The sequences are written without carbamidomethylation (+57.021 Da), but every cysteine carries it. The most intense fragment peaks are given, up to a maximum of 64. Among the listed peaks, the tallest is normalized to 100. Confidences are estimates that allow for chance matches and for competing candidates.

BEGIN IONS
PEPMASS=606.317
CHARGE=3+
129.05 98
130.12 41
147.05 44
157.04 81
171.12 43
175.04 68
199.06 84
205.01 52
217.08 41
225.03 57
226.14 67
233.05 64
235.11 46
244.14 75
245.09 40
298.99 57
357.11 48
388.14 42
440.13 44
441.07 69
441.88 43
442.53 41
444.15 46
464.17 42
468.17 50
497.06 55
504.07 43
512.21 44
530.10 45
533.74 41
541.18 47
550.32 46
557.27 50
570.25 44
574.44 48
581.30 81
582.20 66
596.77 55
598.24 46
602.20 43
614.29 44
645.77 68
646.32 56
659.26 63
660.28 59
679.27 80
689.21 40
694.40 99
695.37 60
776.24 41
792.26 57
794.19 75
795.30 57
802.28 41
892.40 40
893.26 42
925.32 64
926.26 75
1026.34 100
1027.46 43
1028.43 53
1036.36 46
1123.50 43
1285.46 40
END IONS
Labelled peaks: 147.05 is y(1) +K; 464.17 is y(4) +SET; 679.27 is y(6) +SQ; 794.19 is y(7) +D; 925.32 is y(8) +M; 1026.34 is y(9) +T; 1123.50 is y(10) +P; 226.14 is b(2) +PK; 468.17 is b(4) +LE; 581.30 is b(5) +I; 694.40 is b(6) +I; 892.40 is b(8) +PT; 512.21 is b(9)++ +M; 570.25 is b(10)++ +D; 129.05 is y(1)-H2O; 1027.46 is y(9) isotope
Top candidate: PKLEIIPTMDSQSETK (0.99)
Modifications: none
Monoisotopic mass: 1815.9288 Da
Share of listed intensity explained: 29%
Bonds covered: 10 of 15
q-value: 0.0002
Species: Trichodesmium erythraeum
Measured neutral mass: 1815.929 Da

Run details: The sample analysed here came from Trichodesmium erythraeum IMS101. Conditions of this sample: strain: IMS101. Proteolysis was carried out with trypsin. What were the spectra measured on? Orbitrap Fusion. Expect fragment mass errors of up to 0.5 m/z.